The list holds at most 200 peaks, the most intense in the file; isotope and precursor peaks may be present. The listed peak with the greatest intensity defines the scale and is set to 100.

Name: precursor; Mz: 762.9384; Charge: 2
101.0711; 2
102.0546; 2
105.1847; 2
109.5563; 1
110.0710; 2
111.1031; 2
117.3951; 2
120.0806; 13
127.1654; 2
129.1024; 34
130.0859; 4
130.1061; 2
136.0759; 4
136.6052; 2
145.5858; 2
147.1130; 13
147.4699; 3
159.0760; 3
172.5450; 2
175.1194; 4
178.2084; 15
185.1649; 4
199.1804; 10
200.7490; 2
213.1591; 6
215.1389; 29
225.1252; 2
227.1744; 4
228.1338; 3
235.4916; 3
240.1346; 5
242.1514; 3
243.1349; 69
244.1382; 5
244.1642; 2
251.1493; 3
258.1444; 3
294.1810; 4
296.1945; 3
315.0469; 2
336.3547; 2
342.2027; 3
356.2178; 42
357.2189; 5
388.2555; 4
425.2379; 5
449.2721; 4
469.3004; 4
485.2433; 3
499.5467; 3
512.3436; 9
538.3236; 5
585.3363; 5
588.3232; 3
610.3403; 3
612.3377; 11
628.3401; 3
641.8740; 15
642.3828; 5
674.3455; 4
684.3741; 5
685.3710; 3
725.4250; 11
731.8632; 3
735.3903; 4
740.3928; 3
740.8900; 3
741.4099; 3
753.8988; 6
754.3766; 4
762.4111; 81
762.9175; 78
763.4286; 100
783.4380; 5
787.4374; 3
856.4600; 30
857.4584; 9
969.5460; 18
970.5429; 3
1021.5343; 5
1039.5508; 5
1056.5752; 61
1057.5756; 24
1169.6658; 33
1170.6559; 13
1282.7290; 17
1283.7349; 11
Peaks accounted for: y1 +K = 147.1130, y4 +SSK = 449.2721, y5 +Y = 612.3377, y6 +L = 725.4250, y7 +M = 856.4600, y8 +I = 969.5460, y9 +S = 1056.5752, y10 +L = 1169.6658, y10++ = 585.3363, y11 +I = 1282.7290, y11++ = 641.8740, b2 +LE = 243.1349, b3 +I = 356.2178, b4 +L = 469.3004, y1-H2O = 129.1024, y1-NH3 = 130.0859, y9-NH3 = 1039.5508, b2-H2O = 225.1252, b5-H2O = 538.3236, a2 = 215.1389, internal IL-CO = 199.1804, internal IL = 227.1744, immonium E = 102.0546, immonium Y = 136.0759, y1-H2O isotope = 130.1061, b2 isotope = 244.1382, b3 isotope = 357.2189, y11++ isotope = 642.3828, y7 isotope = 857.4584, y8 isotope = 970.5429, y9 isotope = 1057.5756, y10 isotope = 1170.6559, y11 isotope = 1283.7349
Best hit: LEILSIMLYSSKK
Probability: 0.99
Formula: C70H121N15O20S
Error: -0.7 ppm
Matched intensity: 54%

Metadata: These are HCD spectra acquired on Orbitrap Fusion ETD. Material: synthetic peptides.